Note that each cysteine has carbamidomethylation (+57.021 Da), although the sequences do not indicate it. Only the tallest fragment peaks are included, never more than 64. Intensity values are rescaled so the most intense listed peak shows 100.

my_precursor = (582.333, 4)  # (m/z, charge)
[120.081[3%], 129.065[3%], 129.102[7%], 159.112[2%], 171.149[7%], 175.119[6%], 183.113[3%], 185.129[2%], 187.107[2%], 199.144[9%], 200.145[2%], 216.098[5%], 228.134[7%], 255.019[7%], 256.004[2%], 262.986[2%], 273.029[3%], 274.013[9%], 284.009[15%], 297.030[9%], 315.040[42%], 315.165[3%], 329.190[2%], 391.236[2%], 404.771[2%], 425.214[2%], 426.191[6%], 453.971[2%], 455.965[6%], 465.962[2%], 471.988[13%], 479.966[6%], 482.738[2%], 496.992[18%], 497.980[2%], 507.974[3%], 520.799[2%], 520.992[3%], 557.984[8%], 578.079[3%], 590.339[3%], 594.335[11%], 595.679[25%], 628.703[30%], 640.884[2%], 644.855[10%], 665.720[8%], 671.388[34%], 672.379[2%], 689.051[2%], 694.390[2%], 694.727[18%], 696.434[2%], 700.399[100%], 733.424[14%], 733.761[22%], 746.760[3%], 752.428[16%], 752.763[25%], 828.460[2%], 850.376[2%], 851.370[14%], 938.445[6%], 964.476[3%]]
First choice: AGVSQVLNRLTFASTLSHLRR (prob. 99%)
PTMs: none
Molecular formula: C101H172N34O29
Bonds covered: 11 of 20
Residues whose order the peaks leave open: N8-L10, A13-R20
Ion assignments: 120.081 = Imm-F; 129.065 = b2; 159.112 = int(VS-CO); 175.119 = y1; 187.107 = int(VS); 216.098 = int(SQ); 228.134 = b3; 315.165 = b4; 425.214 = b5-H2O; 520.799 = y9²⁺; 557.984 = y14³⁺; 578.079 = parent-NH3⁴⁺; 594.335 = y10²⁺; 595.679 = y15³⁺; 628.703 = y16³⁺; 644.855 = y11²⁺; 671.388 = y17³⁺; 700.399 = y18³⁺; 733.424 = y19³⁺; 733.761 = y19³⁺ M+1; 752.428 = y20³⁺; 752.763 = y20³⁺ M+1

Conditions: The sample was taken from Homo sapiens. The proteins had been digested by trypsin. Dissociation method: HCD.